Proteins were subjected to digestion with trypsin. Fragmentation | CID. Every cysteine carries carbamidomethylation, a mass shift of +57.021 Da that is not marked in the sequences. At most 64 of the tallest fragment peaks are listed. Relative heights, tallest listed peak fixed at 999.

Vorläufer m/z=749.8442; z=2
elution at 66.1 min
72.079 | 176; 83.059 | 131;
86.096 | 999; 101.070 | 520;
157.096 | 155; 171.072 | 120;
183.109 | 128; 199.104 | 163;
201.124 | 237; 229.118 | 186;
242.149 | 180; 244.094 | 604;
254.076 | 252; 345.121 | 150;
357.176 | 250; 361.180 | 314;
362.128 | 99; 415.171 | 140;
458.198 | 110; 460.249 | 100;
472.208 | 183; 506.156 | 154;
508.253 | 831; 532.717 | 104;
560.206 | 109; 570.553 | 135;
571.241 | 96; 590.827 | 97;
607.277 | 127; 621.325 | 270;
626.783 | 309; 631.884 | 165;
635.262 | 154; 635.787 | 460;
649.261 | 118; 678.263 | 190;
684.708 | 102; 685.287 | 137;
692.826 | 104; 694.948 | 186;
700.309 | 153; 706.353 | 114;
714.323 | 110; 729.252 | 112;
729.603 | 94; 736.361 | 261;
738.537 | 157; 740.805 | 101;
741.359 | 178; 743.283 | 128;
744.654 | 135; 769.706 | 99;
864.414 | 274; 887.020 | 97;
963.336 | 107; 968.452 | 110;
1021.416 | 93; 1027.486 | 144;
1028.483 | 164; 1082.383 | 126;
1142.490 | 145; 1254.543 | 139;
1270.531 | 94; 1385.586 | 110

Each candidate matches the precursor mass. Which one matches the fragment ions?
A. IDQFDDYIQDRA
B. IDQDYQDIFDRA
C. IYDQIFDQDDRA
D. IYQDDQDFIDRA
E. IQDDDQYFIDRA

B fits best.

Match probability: 0.99
Assignments: {"86.096": "imm. L/I", "101.070": "imm. Q", "201.124": "a2", "229.118": "b2", "244.094": "internal DQ", "357.176": "b3", "361.180": "y3", "472.208": "b4", "508.253": "y4", "621.325": "y5", "626.783": "y10-H2O++", "635.262": "b5", "635.787": "y10++", "736.361": "y6", "864.414": "y7", "1027.486": "y8", "1028.483": "y8 isotope", "1142.490": "y9", "1385.586": "y11"}